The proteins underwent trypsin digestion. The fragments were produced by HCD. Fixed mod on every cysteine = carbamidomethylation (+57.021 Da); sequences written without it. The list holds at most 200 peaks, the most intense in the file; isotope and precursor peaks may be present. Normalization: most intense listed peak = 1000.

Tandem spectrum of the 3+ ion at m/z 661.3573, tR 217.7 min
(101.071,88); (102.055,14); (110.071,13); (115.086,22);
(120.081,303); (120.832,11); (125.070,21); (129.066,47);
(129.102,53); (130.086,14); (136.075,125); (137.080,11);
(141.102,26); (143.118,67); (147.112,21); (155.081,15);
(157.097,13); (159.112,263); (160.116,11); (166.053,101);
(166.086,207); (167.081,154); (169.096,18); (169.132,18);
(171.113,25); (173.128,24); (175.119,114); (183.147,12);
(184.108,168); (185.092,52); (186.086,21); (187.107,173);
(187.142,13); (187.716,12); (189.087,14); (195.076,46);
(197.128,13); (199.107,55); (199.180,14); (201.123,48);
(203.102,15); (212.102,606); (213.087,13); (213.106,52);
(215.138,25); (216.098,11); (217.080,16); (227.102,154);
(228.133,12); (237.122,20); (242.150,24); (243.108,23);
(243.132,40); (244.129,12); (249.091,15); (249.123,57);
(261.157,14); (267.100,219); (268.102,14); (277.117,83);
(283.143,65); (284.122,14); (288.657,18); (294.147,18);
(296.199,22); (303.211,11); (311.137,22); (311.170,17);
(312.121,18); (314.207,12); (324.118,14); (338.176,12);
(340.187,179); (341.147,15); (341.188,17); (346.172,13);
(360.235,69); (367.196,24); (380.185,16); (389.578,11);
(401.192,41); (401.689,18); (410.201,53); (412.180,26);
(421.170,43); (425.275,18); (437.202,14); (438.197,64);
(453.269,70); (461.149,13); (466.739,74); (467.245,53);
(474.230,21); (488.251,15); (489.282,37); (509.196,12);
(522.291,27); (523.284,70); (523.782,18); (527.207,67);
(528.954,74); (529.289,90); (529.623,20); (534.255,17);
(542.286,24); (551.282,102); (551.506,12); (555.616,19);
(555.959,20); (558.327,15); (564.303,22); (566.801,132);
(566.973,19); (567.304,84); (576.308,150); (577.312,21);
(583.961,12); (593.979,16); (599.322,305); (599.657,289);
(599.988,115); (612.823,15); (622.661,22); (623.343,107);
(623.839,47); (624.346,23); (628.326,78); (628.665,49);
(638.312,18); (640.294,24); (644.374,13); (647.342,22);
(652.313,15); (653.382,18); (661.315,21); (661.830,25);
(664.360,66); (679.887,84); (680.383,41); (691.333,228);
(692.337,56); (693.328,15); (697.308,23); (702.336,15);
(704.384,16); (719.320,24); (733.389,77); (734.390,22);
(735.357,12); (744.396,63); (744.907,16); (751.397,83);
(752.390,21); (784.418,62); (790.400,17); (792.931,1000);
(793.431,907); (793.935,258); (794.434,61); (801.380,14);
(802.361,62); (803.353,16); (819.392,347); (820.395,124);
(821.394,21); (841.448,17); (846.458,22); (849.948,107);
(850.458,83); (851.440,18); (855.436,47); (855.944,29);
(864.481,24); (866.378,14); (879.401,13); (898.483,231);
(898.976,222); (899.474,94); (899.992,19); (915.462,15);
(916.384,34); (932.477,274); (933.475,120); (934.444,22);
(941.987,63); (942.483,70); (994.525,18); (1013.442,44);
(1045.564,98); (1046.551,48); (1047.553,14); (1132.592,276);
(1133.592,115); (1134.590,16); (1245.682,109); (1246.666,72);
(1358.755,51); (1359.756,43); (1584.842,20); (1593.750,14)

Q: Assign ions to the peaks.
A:
y1+ 175.119
y2+ 303.211
y3+ 360.235
y4+ 489.282
y5+ 576.308
y5++ 288.657
y6+ 691.333
y6++ 346.172
y7+ 819.392
y7++ 410.201
y8+ 932.477
y8++ 466.739
y9+ 1045.564
y9++ 523.284
y10+ 1132.592
y10++ 566.801
y11+ 1245.682
y11++ 623.343
y12+ 1358.755
y12++ 679.887
y13++ 744.396
y14+ 1584.842
y14++ 792.931
y15++ 849.948
y15+++ 566.973
y16++ 898.483
y16+++ 599.322
y17++ 941.987
b2+ 187.107
y7-H2O+ 801.380
y7-NH3+ 802.361
y7-H2O++ 401.192
y8-NH3+ 915.462
y14-NH3++ 784.418
y15-NH3++ 841.448
b2-H2O+ 169.096
a2+ 159.112
internal SP-CO 157.097
internal SP-H2O 167.081
internal LS-CO 173.128
internal PN-CO 184.108
internal SP 185.092
internal SE-CO 189.087
internal PE-CO 199.107
internal LS 201.123
internal PN 212.102
internal EL-CO 215.138
internal SE 217.080
internal PE 227.102
internal LQ 242.150
internal EL 243.132
internal LLS-H2O 296.199
internal LLS 314.207
internal PEL 340.187
internal NPE 341.147
internal PNPE 438.197
internal PELL 453.269
internal PNPEL 551.282
internal PELLSL 653.382
internal PNPELL 664.360
immonium Q 101.071
immonium E 102.055
a2+ iso1 160.116
internal PN iso1 213.106
internal PEL iso1 341.188
y8++ iso1 467.245
y9++ iso1 523.782
y10++ iso1 567.304
y5+ iso1 577.312
y16+++ iso1 599.657
y16+++ iso2 599.988
y11++ iso1 623.839
y11++ iso2 624.346
y12++ iso1 680.383
y6+ iso1 692.337
y14++ iso1 793.431
y14++ iso2 793.935
y14++ iso3 794.434
y7+ iso1 820.395
y7+ iso2 821.394
y15++ iso1 850.458
y8+ iso1 933.475
y17++ iso1 942.483
y10+ iso1 1133.592
y10+ iso2 1134.590
y12+ iso1 1359.756

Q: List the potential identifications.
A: VSPNPELLSLLQN(+0.98)SEGKR - 99%